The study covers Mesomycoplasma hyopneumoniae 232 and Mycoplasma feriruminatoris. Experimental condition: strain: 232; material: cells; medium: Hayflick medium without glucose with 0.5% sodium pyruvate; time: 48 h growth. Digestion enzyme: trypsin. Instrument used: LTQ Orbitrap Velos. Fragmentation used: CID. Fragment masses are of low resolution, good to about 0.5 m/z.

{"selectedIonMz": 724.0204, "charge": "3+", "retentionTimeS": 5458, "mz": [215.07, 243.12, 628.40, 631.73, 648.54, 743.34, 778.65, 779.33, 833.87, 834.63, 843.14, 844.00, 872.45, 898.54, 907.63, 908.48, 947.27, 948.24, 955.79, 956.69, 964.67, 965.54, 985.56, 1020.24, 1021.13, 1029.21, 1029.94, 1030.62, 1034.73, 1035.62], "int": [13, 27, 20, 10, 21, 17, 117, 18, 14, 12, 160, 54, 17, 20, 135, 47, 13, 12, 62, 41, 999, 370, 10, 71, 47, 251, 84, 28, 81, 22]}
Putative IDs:
#1 IENEEIFYFLEDNNRPK	very high, 99%
Precursor mass error: +0.7 ppm
Intensity explained: 62%
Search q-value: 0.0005
Protein: AB hydrolase-1 domain-containing protein (mhp126, Q601S5)
Protein's organism: Mesomycoplasma hyopneumoniae
Neutral mass: 2169.039 Da
Order not fixed by the main ion series: I6-F7, Y8-F9, L10-K17
Assignments: 985.56 = y8 | 648.54 = y10²⁺ +YF | 778.65 = y12²⁺ +IF | 843.14 = y13²⁺ +E | 907.63 = y14²⁺ +E | 964.67 = y15²⁺ +N | 1029.21 = y16²⁺ +E | 243.12 = b2 +IE